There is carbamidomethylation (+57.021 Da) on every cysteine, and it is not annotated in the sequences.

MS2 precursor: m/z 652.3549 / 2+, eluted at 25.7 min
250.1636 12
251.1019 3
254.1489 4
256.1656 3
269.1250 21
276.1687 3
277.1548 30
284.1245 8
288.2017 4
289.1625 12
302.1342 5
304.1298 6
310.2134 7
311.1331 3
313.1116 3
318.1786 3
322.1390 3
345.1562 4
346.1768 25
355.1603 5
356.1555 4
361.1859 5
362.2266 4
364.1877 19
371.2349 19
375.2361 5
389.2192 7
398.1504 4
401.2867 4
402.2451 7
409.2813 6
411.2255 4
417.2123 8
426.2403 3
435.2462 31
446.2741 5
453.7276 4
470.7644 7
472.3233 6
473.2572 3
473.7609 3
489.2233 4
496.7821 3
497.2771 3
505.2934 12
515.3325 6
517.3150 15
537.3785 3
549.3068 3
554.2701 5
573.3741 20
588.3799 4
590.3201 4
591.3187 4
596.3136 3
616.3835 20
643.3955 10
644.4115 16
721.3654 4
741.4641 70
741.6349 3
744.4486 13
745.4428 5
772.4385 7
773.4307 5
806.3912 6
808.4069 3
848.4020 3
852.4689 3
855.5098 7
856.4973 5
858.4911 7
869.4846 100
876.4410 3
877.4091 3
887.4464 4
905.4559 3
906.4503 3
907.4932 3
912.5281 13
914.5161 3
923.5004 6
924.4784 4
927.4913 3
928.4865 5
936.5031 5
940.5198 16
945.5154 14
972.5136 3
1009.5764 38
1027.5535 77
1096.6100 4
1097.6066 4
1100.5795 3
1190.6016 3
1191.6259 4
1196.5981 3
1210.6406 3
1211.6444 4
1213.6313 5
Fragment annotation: 289.1625 y3, 402.2451 y4, 515.3325 y5, 643.3955 y6, 772.4385 y7, 869.4846 y8, 435.2462 y8 2+, 940.5198 y9, 470.7644 y9 2+, 1027.5535 y10, 277.1548 b2, 364.1877 b3, 852.4689 y8-NH3, 426.2403 y8-H2O 2+, 923.5004 y9-NH3, 346.1768 b3-H2O, 417.2123 b4-H2O, 304.1298 internal YSA-H2O, 322.1390 internal YSA, 355.1603 internal PEQ
Ranked matches:
#1 LYSAPEQLLGGR, 99%
Modifications: none | Bonds covered: 8 of 11 | Species: Myxococcus xanthus | Neutral mass: 1302.695 Da
Further peaks fit a co-eluting peptide: KFVAAVQNSPGNPATALLR (3+, m/z 652.03): 276.1687 b2, 288.2017 y2, 401.2867 y3, 446.2741 b4, 472.3233 y4, 517.3150 b5, 573.3741 y5, 616.3835 b6, 644.4115 y6, 741.4641 y7, 855.5098 y8, 912.5281 y9, 945.5154 b9, 1009.5764 y10, 1096.6100 y11, 1213.6313 b12

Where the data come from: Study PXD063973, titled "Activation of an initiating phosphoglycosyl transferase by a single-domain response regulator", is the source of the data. The sample under study is from Myxococcus xanthus DK 1622. The sample: strain: DK1622 background; material: cells. The protease here was trypsin. Acquired on Orbitrap Exploris 480 with HCD.